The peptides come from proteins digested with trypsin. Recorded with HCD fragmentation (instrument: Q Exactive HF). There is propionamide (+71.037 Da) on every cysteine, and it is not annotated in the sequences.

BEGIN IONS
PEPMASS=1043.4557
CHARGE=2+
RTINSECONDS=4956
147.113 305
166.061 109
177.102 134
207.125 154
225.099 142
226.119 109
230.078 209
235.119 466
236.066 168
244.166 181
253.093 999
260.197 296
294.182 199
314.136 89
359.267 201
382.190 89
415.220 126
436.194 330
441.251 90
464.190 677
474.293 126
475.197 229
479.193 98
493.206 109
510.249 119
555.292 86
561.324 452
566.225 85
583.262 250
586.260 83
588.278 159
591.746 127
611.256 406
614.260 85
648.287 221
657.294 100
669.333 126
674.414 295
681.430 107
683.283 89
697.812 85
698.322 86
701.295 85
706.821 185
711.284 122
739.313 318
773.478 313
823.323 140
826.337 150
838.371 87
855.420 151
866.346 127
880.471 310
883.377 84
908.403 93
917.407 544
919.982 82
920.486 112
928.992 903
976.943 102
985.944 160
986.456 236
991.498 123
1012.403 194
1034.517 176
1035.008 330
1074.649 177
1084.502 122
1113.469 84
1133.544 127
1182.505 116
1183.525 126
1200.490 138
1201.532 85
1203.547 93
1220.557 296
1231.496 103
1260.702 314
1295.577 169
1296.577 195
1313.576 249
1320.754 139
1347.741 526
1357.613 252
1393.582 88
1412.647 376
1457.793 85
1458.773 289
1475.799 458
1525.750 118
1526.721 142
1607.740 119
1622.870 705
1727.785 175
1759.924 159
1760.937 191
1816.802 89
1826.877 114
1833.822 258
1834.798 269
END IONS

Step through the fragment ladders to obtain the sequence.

The precursor ion (m/z 1043.4557, charge 2+) has a neutral mass of 2084.897 Da.

Stepping through the y ions from the C-terminus, beginning from water plus a proton (19.018):
y1 147.113: +128.095 = K
y2 294.182: +147.069 = F
y3 441.251: +147.069 = F
y4 555.292: +114.041 = N
y5 669.333: +114.041 = N
y6 855.420: +186.087 = W
y7 986.456: +131.036 = M
y8 1133.544: +147.088 = F
y9 1220.557: +87.013 = S
y10 1357.613: +137.056 = H
y 1833.822: +476.209 = unidentified residues
Beyond the last y ion, up to the whole peptide (MH+): 252.08 = a gap (could be D + H, in either order)

Here is the b series, read from the N-terminus and starting from a proton (1.007):
b2 253.093: +252.086 = a gap (could be D + H, in either order)
b4 479.193: +226.100 = a gap (could be E + P, in either order)
b5 566.225: +87.032 = S
b7 866.346: +300.121 = a gap (could be H + Y, or N + W, in either order)
b 1231.496: +365.150 = unidentified residues

b 566.225 plus y 1357.613 differs from the neutral mass plus two protons by 163.07 = Y

What the steps support is {252.086}{226.100}SYHSFMWNNFFK; they leave the rest open.

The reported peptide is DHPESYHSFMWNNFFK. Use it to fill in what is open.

DH accounts for the 252.086 gap (calc. 252.086).
PE accounts for the 226.100 gap (calc. 226.095).
Peptide mass: 2084.884 Da (calculated).

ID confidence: 99%
Annotation: y1 = 147.11, y2 = 294.18, y3 = 441.25, y4 = 555.29, y5 = 669.33, y6 = 855.42, y7 = 986.46, y8 = 1133.54, y9 = 1220.56, y10 = 1357.61, y12 = 1607.74, y14 = 1833.82, y14++ = 917.41, y15++ = 985.94, b2 = 253.09, b4 = 479.19, b5 = 566.23, b7 = 866.35, b10 = 1231.50, b13++ = 823.32, y9-NH3 = 1203.55, y14-NH3 = 1816.80, y14-H2O++ = 908.40, y15-H2O++ = 976.94, b6-H2O = 711.28, a2 = 225.10, internal PES = 314.14, internal SYHS = 475.20, internal PESYH = 614.26, internal PESYHS = 701.30